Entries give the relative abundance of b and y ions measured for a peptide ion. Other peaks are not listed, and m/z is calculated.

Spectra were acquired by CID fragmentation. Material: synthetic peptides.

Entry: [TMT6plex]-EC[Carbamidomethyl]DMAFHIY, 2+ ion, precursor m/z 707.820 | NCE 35
432.224	3	y3
560.741	100	b7 2+
579.293	1	y4
617.283	62	b8 2+
634.270	8	b3
765.311	1	b4
781.370	4	y6
836.348	7	b5
983.416	28	b6
1120.475	3	b7

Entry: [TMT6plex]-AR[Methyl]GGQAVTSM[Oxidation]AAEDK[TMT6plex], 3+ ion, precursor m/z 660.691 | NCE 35
264.676	1	b3 2+
301.207	11	b1
310.676	1	y3 2+
346.195	5	y4 2+
357.216	2	b5 2+
376.276	49	y1
381.713	2	y5 2+
392.735	12	b6 2+
442.269	33	b7 2+
455.231	11	y6 2+
471.324	9	b2
491.303	44	y2
492.793	24	b8 2+
498.747	6	y7 2+
528.346	11	b3
536.309	44	b9 2+
549.271	6	y8 2+
585.367	18	b4
598.805	8	y9 2+
609.827	89	b10 2+
620.345	94	y3
634.324	37	y10 2+
645.345	100	b11 2+
680.864	37	b12 2+
691.382	73	y4
698.353	3	y11 2+
713.426	28	b5
726.864	2	y12 2+
745.385	43	b13 2+
755.374	3	y13 2+
762.419	55	y5
784.463	11	b6
802.899	56	b14 2+
840.433	3	y14 2+
883.531	23	b7
909.455	13	y6
984.579	12	b8
996.487	7	y7
1071.611	6	b9
1097.535	7	y8
1196.603	1	y9

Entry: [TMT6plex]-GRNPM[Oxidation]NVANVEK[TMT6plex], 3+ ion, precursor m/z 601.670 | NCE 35
279.172	14	b3 2+
376.276	43	y1
458.237	14	b6 2+
505.318	57	y2
543.290	29	b8 2+
557.336	14	b3
575.310	100	y8 2+
604.387	29	y3
649.845	29	b10 2+
714.367	14	b11 2+
718.430	43	y4
789.467	43	y5

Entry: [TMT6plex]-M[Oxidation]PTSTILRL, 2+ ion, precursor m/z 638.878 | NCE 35
288.203	5	y2
377.206	34	b1
401.287	3	y3
450.779	2	y8 2+
514.371	5	y4
573.331	52	b8 2+
575.306	10	b3
615.419	7	y5
702.451	9	y6
763.386	7	b5
876.470	16	b6
900.551	100	y8
989.554	9	b7

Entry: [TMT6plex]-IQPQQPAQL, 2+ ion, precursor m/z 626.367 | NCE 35
260.160	4	y2
343.254	5	b1
428.250	60	y4
471.313	20	b2
556.309	5	y5
568.366	1	b3
696.424	8	b4
781.420	16	y7
824.483	100	b5
909.479	5	y8
992.573	10	b7

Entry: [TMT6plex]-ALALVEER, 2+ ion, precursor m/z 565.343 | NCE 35
175.119	14	y1
301.207	12	b1
304.162	90	y2
414.291	13	b2
415.243	3	y7 2+
433.204	2	y3
485.328	16	b3
532.273	4	y4
598.413	28	b4
645.357	6	y5
697.481	32	b5
716.394	12	y6
826.524	100	b6
829.478	14	y7
955.566	24	b7

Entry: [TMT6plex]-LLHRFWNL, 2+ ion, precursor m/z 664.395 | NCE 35
246.145	1	y2
343.254	13	b1
375.253	5	b4 2+
432.224	1	y3
436.730	1	y6 2+
448.787	4	b5 2+
456.338	12	b2
541.827	11	b6 2+
579.293	2	y4
593.397	8	b3
598.848	100	b7 2+
735.394	6	y5
749.498	3	b4
872.453	16	y6
896.567	2	b5
985.537	19	y7
1082.646	1	b6

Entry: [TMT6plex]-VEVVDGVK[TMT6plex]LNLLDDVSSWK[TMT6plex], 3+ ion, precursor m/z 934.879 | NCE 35
329.239	8	b1
368.713	2	y4 2+
376.276	32	y1
458.281	21	b2
557.350	16	b3
562.355	13	y2
589.816	2	y8 2+
642.900	20	b8 2+
646.358	2	y9 2+
649.387	12	y3
656.418	16	b4
699.442	25	b9 2+
703.380	4	y10 2+
736.419	31	y4
756.464	35	b10 2+
759.922	5	y11 2+
771.445	75	b5
813.006	40	b11 2+
828.466	15	b6
835.488	56	y5
869.548	34	b12 2+
927.535	9	b7
950.514	32	y6
984.575	44	b14 2+
988.085	5	y13 2+
1016.596	100	y14 2+
1034.109	24	b15 2+
1065.541	31	y7
1074.109	12	y15 2+
1077.625	7	b16 2+
1121.141	7	b17 2+
1123.643	17	y16 2+
1173.178	18	y17 2+
1178.625	20	y8
1214.180	4	b18 2+
1237.699	16	y18 2+
1284.793	2	b8
1291.710	11	y9
1397.877	3	b9
1405.752	9	y10
1511.920	3	b10
1518.837	5	y11
1625.004	1	b11

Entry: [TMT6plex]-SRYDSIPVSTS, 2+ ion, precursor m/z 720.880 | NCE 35
207.098	1	y2
294.130	4	y3
317.202	1	b1
393.198	2	y4
419.716	13	b5 2+
473.303	4	b2
476.258	25	b6 2+
490.251	56	y5
524.785	36	b7 2+
562.783	4	y10 2+
574.319	55	b8 2+
603.335	12	y6
617.835	56	b9 2+
636.367	7	b3
668.359	53	b10 2+
690.367	35	y7
751.394	51	b4
805.394	1	y8
838.426	16	b5
951.510	100	b6
968.457	1	y9
1124.558	1	y10
1147.631	24	b8
1234.663	5	b9

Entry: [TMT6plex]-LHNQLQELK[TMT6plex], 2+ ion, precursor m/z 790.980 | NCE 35
343.254	53	b1
361.711	8	b4 2+
376.276	83	y1
418.253	5	b5 2+
430.276	4	y5 2+
480.313	53	b2
482.282	5	b6 2+
489.360	97	y2
494.305	1	y6 2+
546.804	12	b7 2+
551.327	4	y7 2+
594.356	42	b3
603.346	2	b8 2+
618.402	57	y3
619.856	74	y8 2+
722.415	72	b4
746.461	89	y4
835.499	57	b5
859.545	70	y5
963.557	43	b6
987.604	42	y6
1092.600	74	b7
1101.646	100	y7
1205.684	58	b8
1238.705	92	y8

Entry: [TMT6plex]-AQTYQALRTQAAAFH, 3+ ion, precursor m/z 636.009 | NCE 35
303.145	3	y2
374.182	1	y3
581.333	2	b8 2+
695.886	4	b10 2+
731.404	8	b11 2+
745.363	1	y7
766.923	21	b12 2+
802.441	77	b13 2+
803.410	14	y14 2+
875.976	100	b14 2+

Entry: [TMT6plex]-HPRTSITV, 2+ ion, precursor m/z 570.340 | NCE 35
219.134	4	y2
338.703	1	y6 2+
361.219	3	b4 2+
367.229	30	b1
387.229	14	y7 2+
404.735	6	b5 2+
419.250	1	y4
461.277	14	b6 2+
464.282	1	b2
511.801	30	b7 2+
520.298	100	y5
620.383	2	b3
676.399	1	y6
773.452	62	y7
921.547	4	b6

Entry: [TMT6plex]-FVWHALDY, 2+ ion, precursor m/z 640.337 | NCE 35
297.108	3	y2
377.239	3	b1
400.226	31	b4 2+
410.192	1	y3
435.745	52	b5 2+
476.307	4	b2
481.229	2	y4
492.287	20	b6 2+
549.800	100	b7 2+
618.288	9	y5
662.386	6	b3
799.445	10	b4
804.367	1	y6
870.482	6	b5